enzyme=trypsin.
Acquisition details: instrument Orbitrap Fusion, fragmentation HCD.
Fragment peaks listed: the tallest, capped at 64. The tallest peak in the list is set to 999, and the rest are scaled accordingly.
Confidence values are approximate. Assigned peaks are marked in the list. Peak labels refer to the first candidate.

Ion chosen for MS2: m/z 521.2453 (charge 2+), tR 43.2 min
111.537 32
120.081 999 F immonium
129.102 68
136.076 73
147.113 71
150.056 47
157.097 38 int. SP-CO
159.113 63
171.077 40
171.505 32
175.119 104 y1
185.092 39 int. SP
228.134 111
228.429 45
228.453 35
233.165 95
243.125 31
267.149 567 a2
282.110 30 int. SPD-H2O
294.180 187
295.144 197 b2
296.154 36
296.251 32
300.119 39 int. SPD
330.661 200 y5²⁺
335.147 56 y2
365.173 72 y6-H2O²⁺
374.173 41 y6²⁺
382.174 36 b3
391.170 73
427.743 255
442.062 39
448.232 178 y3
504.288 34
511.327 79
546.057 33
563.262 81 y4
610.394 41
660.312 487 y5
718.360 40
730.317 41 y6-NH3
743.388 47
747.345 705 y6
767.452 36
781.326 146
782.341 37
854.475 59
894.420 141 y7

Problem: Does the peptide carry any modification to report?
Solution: Yes; carbamidomethylation on C7.

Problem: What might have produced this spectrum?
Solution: FFSPDIC[Carbamidomethyl]R (99%)

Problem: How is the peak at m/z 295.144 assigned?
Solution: That's b2 at m/z 295.144, in other words the first 2 residues (FF), charge 1+.

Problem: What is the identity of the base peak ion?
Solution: It is F immonium at m/z 120.081: the immonium ion of phenylalanine.